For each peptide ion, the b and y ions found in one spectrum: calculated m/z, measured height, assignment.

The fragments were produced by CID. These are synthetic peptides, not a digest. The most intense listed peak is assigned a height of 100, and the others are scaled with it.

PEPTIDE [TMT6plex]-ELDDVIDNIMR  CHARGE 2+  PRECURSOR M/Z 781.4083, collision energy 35
306.159 1 y2
359.213 14 b1
419.243 2 y3
472.297 10 b2
488.250 1 y8²⁺
533.286 100 y4
587.324 63 b3
648.313 7 y5
702.351 76 b4
761.397 8 y6
801.419 24 b5
860.466 52 y7
914.503 13 b6
975.493 52 y8
1029.530 85 b7
1090.520 10 y9
1143.573 14 b8
1203.604 18 y10
1256.657 7 b9
1387.698 12 b10

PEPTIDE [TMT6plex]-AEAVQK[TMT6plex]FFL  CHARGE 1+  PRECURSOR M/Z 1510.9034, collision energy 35
430.250 3 b2
501.287 6 b3
600.355 11 b4
728.414 16 b5
783.497 15 y4
911.555 22 y5
1010.624 10 y6
1081.661 22 y7
1085.672 88 b6
1210.703 16 y8
1232.740 100 b7
1379.809 89 b8

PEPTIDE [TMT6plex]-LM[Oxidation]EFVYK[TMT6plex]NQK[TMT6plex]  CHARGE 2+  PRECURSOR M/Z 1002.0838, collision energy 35
343.254 25 b1
376.276 34 y1
490.290 11 b2
504.334 18 y2
569.853 9 y5²⁺
618.377 66 y3
619.332 33 b3
693.399 45 b7²⁺
750.420 16 b8²⁺
757.443 18 y8²⁺
766.401 20 b4
814.450 28 b9²⁺
830.960 30 y9²⁺
865.469 53 b5
975.635 63 y4
1028.532 21 b6
1138.698 100 y5
1237.767 44 y6
1384.835 70 y7
1385.790 62 b7
1499.833 18 b8
1513.878 28 y8
1627.892 23 b9
1660.913 22 y9

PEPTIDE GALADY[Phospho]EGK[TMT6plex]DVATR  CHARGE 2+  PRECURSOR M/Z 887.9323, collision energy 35
276.167 5 y2
313.187 2 b4
347.204 9 y3
428.214 9 b5
446.272 64 y4
488.293 12 y7²⁺
552.814 7 y8²⁺
561.299 13 y5
607.786 2 b9²⁺
665.300 18 b10²⁺
671.244 3 b6
674.329 100 y9²⁺
714.834 4 b11²⁺
731.842 13 y10²⁺
750.353 4 b12²⁺
767.361 36 y11²⁺
800.286 9 b7
800.877 7 b13²⁺
823.903 65 y12²⁺
857.308 60 b8
859.422 10 y13²⁺
918.557 4 y6
975.578 20 y7
1104.621 7 y8
1214.566 10 b9
1329.593 56 b10
1347.651 4 y9
1428.661 9 b11
1462.678 4 y10
1499.698 7 b12
1533.715 1 y11
1600.746 6 b13

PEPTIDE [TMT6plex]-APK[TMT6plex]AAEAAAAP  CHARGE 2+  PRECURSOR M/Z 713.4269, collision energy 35
513.821 3 b6²⁺
549.340 3 b7²⁺
584.858 14 b8²⁺
620.377 46 b9²⁺
655.895 100 b10²⁺
1125.646 1 y10

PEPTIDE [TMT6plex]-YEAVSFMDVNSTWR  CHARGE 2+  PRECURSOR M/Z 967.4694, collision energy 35
361.198 2 y2
393.234 14 b1
462.246 2 y3
522.276 44 b2
549.278 4 y4
593.313 46 b3
663.321 8 y5
692.382 44 b4
762.389 100 y6
779.414 21 b5
877.416 12 y7
926.482 13 b6
1008.457 12 y8
1057.523 11 b7
1155.525 18 y9
1172.550 75 b8
1242.557 45 y10
1271.618 10 b9
1341.626 17 y11
1385.661 5 b10
1412.663 21 y12
1472.693 2 b11
1541.705 10 y13
1573.741 2 b12
1759.820 3 b13